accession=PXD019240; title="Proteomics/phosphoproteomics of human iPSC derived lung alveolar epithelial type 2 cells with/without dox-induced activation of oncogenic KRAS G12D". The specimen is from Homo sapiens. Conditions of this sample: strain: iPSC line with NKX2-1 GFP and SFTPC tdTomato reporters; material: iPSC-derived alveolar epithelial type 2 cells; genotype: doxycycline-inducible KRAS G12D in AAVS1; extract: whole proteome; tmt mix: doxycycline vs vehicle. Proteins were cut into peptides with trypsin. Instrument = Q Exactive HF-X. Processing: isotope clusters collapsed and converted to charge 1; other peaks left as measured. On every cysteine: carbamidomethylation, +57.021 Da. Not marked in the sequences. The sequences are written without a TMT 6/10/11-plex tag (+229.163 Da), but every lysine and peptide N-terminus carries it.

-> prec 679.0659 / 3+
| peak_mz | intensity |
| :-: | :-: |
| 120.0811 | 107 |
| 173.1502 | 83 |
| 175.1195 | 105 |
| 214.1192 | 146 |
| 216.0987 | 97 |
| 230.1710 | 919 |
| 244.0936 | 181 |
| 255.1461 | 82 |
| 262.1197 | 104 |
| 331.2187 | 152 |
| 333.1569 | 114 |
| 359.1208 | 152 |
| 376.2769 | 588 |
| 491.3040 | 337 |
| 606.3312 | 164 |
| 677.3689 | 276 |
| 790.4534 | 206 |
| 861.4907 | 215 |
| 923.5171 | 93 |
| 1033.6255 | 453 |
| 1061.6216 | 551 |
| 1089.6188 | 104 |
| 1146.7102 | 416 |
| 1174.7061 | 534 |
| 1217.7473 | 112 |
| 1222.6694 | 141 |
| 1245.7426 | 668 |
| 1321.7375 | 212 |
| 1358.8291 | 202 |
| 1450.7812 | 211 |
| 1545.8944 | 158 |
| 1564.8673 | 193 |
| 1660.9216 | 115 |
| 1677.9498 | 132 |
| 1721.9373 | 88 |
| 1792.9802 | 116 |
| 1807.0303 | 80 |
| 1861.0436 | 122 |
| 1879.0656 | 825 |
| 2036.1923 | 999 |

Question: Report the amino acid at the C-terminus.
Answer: Lysine, written K.

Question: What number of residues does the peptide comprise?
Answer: Peptide length = 12 residues.

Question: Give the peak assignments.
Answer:
ion	m/z
whole tag	230.17
b7	1245.74
y1	376.28
b5	1061.62
b6	1174.71
a5	1033.63
a6	1146.71
y2	491.30
y4	677.37
y6	861.49
y5	790.45
b8	1358.83
y3	606.33
b1	331.22
a7	1217.75

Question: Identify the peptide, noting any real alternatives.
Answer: TVKNCLALADDK (near certain, 99%)

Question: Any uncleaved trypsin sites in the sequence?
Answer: After K3; 1 in total.

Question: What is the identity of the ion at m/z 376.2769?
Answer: Ion y1 is the peak at m/z 376.2769: the last residue (K), charge 1+.

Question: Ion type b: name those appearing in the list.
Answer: b1, b5, b6, b7 and b8.